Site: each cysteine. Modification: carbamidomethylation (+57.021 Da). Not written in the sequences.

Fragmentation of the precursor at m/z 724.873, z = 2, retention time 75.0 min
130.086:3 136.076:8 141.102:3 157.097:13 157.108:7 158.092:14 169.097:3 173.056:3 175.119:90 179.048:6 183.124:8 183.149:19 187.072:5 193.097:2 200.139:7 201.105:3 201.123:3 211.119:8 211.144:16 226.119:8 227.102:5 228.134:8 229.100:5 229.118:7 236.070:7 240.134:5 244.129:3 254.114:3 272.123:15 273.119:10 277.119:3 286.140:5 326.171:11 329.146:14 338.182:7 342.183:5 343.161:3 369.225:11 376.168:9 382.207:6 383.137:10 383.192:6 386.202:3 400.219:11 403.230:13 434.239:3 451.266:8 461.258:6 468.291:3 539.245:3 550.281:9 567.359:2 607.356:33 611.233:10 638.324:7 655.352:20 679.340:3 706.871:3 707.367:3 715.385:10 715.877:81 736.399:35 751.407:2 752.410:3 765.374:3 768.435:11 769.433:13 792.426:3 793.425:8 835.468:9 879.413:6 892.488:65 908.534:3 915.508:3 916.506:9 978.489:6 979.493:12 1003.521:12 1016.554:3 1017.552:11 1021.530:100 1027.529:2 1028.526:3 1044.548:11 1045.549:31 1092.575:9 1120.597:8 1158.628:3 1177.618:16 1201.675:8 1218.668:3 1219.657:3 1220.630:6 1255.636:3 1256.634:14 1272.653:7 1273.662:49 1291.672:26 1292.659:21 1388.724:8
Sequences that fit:
1. GVDGVEGVEGVLYR	99%
Modifications: none; Theoretical neutral mass: 1447.7307 Da; Matched intensity: 44%; Cleavages seen: 11 of 13; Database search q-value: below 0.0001; Measured neutral mass: 1447.731 Da; Residues the ladder does not order: G1-V2, G10-V11
Explained peaks:
m/z 136.076: imm. Y
m/z 157.097: b2
m/z 157.108: y1-H2O
m/z 158.092: y1-NH3
m/z 173.056: DG internal
m/z 175.119: y1
m/z 187.072: EG internal
m/z 201.123: VE-CO internal
m/z 229.118: VE internal
m/z 244.129: a3
m/z 254.114: b3-H2O
m/z 272.123: b3
m/z 286.140: GVE internal
m/z 329.146: b4
m/z 338.182: y2
m/z 343.161: GVEG internal
m/z 434.239: y3-NH3
m/z 451.266: y3
m/z 539.245: b6-H2O
m/z 607.356: y5
m/z 736.399: y6
m/z 835.468: y7
m/z 892.488: y8
m/z 1003.521: y9-H2O
m/z 1021.530: y9
m/z 1120.597: y10
m/z 1177.618: y11
m/z 1292.659: y12
Apparently also in the isolation window: RAQLGEIFELDR/2 at m/z 723.89, with y3 403.230, b6 655.352, y5 679.340, b7 768.435, y6 792.426, b8 915.508, y8 978.489, b9 1044.548, b11 1272.653

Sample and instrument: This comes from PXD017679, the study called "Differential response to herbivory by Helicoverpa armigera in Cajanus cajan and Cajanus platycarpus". The sample derives from Cajanus cajan. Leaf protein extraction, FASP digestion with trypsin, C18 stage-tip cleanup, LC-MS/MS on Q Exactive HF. The sample: material: leaf. Peptides were produced with trypsin as the protease. Instrument of acquisition: Q Exactive HF.